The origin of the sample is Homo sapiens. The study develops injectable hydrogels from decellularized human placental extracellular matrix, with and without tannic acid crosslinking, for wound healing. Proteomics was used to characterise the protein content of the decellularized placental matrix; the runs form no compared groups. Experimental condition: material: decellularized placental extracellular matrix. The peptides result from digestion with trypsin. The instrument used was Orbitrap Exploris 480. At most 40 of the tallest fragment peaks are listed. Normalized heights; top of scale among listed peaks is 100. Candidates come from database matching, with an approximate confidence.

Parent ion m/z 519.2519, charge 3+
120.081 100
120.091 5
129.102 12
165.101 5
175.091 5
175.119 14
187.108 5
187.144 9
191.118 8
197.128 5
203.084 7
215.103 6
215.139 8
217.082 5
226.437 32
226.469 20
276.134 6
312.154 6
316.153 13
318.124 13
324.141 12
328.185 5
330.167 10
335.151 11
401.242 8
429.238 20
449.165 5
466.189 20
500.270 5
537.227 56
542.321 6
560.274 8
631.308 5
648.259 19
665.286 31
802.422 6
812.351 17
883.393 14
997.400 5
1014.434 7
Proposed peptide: ITDVIMAFQAMC[Carbamidomethyl]R
Reliability: 0.99
Mods: carbamidomethylation on C12; Molecular formula: C66H110N18O19S3; Calculated mass: 1554.7357 Da; Error: -1.2 ppm; Explained intensity: 79%; Bonds covered: 11 of 12; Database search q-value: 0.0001; Protein's organism: Homo sapiens; Residues whose order the peaks leave open: I1-T2
Fragment assignments:
120.081 100 imm F
120.091 5 ?
129.102 12 ?
165.101 5 ?
175.091 5 MA-CO internal
175.119 14 y1
187.108 5 DV-CO internal
187.144 9 a2
191.118 8 ?
197.128 5 b2-H2O
203.084 7 MA internal
215.103 6 DV internal
215.139 8 b2
217.082 5 TD internal
226.437 32 ?
226.469 20 ?
276.134 6 FQ internal
312.154 6 b3-H2O
316.153 13 TDV internal
318.124 13 y2-NH3
324.141 12 ?
328.185 5 DVI internal
330.167 10 b3
335.151 11 y2
401.242 8 a4
429.238 20 b4
449.165 5 y3-NH3
466.189 20 y3
500.270 5 ?
537.227 56 y4
542.321 6 b5
560.274 8 ?
631.308 5 ?
648.259 19 y5-NH3
665.286 31 y5
802.422 6 ?
812.351 17 y6
883.393 14 y7
997.400 5 y8-NH3
1014.434 7 y8